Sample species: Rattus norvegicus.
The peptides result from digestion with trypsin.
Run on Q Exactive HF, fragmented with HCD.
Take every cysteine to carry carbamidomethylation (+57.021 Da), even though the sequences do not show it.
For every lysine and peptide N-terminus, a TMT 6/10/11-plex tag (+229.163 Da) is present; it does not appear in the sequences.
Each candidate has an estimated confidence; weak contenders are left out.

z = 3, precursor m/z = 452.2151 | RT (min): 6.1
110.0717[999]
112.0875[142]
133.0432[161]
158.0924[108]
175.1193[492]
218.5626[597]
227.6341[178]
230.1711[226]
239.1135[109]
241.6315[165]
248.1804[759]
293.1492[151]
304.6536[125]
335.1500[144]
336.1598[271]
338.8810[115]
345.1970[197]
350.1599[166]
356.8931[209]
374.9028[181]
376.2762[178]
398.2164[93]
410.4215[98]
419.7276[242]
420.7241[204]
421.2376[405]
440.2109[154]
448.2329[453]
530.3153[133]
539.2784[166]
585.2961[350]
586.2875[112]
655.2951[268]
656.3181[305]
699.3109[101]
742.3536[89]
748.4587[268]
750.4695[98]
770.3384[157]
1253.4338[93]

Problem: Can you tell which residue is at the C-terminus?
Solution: Arginine, R.

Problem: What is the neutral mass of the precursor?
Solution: Take the m/z, subtract 1.00728, multiply what remains by 3, and you get 1353.623 Da.

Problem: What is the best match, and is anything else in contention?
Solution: DHGCAHICR 99%

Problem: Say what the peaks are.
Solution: y1 = 175.1193, y2 = 335.1500, y3 = 448.2329, y4 = 585.2961, y4^2 = 293.1492, b1 = 345.1970, b2^2 = 241.6315, b3 = 539.2784, b4 = 699.3109, b4^2 = 350.1599, b5 = 770.3384, y1-NH3 = 158.0924, a5 = 742.3536, immonium H = 110.0717, immonium R-NH3 = 112.0875, immonium C(cam) = 133.0432, intact tag = 230.1711

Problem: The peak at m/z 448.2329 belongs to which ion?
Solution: Peak m/z 448.2329 -> y3: the last 3 residues (ICR), charge 1+.

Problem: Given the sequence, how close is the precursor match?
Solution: m/z calculated: 452.2150. Resulting error: +0.1 ppm.